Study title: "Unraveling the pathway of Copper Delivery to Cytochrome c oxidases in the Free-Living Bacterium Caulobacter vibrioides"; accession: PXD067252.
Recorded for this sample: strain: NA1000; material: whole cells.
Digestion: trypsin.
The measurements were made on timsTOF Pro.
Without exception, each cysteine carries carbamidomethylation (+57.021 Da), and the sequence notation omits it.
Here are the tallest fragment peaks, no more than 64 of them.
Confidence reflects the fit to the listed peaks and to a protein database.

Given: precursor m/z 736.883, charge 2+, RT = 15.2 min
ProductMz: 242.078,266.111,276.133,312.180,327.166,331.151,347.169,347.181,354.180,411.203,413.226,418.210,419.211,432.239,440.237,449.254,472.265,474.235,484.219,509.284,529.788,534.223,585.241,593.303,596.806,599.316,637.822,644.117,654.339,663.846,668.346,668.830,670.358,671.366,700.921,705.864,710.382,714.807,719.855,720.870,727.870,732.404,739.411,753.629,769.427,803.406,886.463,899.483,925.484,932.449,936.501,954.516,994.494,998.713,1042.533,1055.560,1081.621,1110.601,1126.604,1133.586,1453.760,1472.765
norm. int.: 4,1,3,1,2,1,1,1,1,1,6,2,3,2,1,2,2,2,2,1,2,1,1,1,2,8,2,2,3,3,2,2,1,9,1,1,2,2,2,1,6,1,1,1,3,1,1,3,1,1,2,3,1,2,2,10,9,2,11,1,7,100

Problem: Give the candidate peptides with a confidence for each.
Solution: FQAATGQVEKTHR
How sure: firm

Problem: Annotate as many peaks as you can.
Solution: 312.180: y2, 413.226: y3, 670.358: y5, 769.427: y6, 449.254: y7^2, 954.516: y8, 1055.560: y9, 1126.604: y10, 599.316: y11^2, 276.133: b2, 347.169: b3, 418.210: b4, 803.406: b8, 932.449: b9, 440.237: y7-H2O^2, 936.501: y8-H2O, 654.339: y12-H2O^2, 1042.533: b10-H2O, 727.870: prec-H2O^2, 1472.765: prec